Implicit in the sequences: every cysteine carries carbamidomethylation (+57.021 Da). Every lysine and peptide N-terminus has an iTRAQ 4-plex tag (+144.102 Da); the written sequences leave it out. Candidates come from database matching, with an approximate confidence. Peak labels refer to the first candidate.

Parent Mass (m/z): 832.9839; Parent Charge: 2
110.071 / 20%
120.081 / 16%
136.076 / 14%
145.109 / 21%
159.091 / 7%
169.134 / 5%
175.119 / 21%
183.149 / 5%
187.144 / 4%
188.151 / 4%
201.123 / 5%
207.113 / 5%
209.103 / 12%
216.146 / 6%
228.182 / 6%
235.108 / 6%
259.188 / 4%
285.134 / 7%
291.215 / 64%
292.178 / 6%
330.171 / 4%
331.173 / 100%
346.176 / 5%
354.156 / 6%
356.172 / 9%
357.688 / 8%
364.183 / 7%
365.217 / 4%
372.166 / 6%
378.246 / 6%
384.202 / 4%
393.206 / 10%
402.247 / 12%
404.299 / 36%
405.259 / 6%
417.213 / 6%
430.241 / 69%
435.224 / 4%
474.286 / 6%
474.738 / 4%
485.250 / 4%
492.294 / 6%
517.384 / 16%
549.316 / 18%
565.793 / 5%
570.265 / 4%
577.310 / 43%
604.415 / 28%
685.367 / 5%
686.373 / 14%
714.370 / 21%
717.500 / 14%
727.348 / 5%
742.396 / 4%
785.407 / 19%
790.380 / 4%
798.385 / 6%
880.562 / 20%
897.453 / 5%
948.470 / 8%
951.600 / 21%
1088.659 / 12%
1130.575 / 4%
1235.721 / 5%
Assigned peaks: {"291.22": "y1 +K", "404.30": "y2 +L", "517.38": "y3 +L", "604.42": "y4 +S", "717.50": "y5 +L", "880.56": "y6 +Y", "951.60": "y7 +A", "1088.66": "y8 +H", "1235.72": "y9 +F", "216.15": "b1 +A", "331.17": "b2 +D", "430.24": "b3 +V", "577.31": "b4 +F", "714.37": "b5 +H", "785.41": "b6 +A", "393.21": "b6++", "948.47": "b7 +Y", "474.74": "b7++", "384.20": "b6-H2O++", "1130.58": "b9-H2O", "565.79": "b9-H2O++", "188.15": "a1", "402.25": "a3", "549.32": "a4", "686.37": "a5", "201.12": "int. LS", "207.11": "int. AY-CO", "209.10": "int. HA", "235.11": "int. AY", "285.13": "int. FH", "356.17": "int. FHA", "372.17": "int. HAY", "435.22": "int. AYLS", "485.25": "int. HAYL", "110.07": "imm. H", "120.08": "imm. F", "136.08": "imm. Y", "145.11": "tag ion"}
Likeliest peptide: ADVFHAYLSLLK, 99%
Elemental formula: C74[13C]6H125N17[15N]2O19; Monoisotopic mass: 1663.9541 Da; Mass error: -0.5 ppm; Share of listed intensity explained: 82%; Bond coverage: 11 of 11; Protein match: Cullin-associated NEDD8-dissociated protein 1 (Cand1, Q6ZQ38); Organism: Mus musculus; Measured neutral mass: 1663.953 Da; Stretches of unproven order: none

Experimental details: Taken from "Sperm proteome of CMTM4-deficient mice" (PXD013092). Species: Mus musculus. Experimental condition: material: sperm; itraq mix: Cmtm4 knockout and wild type. The proteins had been digested by trypsin. The peptides were measured on Q Exactive.